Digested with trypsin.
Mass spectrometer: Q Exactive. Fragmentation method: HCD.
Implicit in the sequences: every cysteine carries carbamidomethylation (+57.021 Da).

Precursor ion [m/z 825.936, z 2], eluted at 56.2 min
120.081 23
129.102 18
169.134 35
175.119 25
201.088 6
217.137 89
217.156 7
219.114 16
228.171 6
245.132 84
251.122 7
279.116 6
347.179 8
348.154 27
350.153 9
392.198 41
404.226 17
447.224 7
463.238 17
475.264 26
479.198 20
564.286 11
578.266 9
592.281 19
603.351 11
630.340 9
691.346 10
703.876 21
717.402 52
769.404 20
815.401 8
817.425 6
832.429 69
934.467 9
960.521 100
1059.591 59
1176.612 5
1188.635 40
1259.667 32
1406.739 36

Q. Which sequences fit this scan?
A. {"IMFAEVKDNKATQR": "confident"}

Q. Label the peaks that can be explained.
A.
120.08	immonium F
175.12	y_1
201.09	AE internal
217.14	a_2
219.11	FA internal
228.17	VK internal
245.13	b_2
251.12	MF-CO internal
279.12	MF internal
348.15	FAE internal
350.15	MFA internal
392.20	b_3
404.23	y_3
447.22	FAEV internal
463.24	b_4
475.26	y_4
479.20	MFAE internal
564.29	a_5
592.28	b_5
630.34	y_11++
691.35	b_6
703.88	y_12++
717.40	y_6
815.40	y_7-NH3
817.43	prec-NH3++
832.43	y_7
934.47	b_8
960.52	y_8
1059.59	y_9
1176.61	b_10
1188.64	y_10
1259.67	y_11
1406.74	y_12

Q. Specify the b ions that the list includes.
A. b2, b3, b4, b5, b6, b8 and b10.

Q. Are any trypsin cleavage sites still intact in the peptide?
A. It contains 2, located after K7 and K10.

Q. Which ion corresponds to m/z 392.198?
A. It is b_3 at m/z 392.198: the first 3 residues (IMF), charge 1+.